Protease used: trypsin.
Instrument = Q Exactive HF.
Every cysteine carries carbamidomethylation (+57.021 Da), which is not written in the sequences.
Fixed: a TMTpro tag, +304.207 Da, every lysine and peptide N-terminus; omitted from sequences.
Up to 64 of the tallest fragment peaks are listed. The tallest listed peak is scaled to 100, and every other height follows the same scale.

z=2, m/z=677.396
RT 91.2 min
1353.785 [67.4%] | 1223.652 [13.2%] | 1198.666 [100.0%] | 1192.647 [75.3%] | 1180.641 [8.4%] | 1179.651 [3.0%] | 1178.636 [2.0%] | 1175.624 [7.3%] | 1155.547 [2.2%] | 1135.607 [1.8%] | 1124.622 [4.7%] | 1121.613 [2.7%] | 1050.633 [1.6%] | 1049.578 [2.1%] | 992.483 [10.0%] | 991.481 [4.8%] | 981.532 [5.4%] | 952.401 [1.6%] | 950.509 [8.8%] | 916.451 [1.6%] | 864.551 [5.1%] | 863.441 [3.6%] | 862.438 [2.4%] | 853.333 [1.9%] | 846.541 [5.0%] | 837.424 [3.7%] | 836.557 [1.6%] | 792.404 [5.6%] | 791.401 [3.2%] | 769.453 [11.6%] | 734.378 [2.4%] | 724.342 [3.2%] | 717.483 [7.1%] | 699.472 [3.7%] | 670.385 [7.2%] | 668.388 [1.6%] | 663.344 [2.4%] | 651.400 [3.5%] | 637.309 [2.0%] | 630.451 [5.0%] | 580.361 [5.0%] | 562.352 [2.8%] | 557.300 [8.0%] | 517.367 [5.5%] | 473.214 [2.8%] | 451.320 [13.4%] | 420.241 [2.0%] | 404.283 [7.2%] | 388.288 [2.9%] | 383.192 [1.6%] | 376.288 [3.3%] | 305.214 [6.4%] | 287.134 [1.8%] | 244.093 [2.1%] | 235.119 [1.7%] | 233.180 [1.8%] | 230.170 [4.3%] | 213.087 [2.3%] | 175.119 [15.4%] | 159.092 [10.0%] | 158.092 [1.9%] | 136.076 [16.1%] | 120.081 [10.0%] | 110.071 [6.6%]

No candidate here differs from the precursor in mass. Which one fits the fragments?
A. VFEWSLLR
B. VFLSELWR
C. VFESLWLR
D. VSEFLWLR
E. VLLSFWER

E, which is VLLSFWER.

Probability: 99%
Peaks accounted for: 120.081 is F immonium | 158.092 is y1-NH3 | 159.092 is W immonium | 175.119 is y1 | 287.134 is y2-NH3 | 305.214 is tag ion | 376.288 is a1 | 404.283 is b1 | 473.214 is y3-NH3 | 517.367 is b2 | 630.451 is b3 | 637.309 is y4 | 668.388 is precursor-H2O(2+) | 699.472 is b4-H2O | 717.483 is b4 | 724.342 is y5 | 836.557 is a5 | 837.424 is y6 | 846.541 is b5-H2O | 864.551 is b5 | 950.509 is y7 | 1050.633 is b6 | 1353.785 is precursor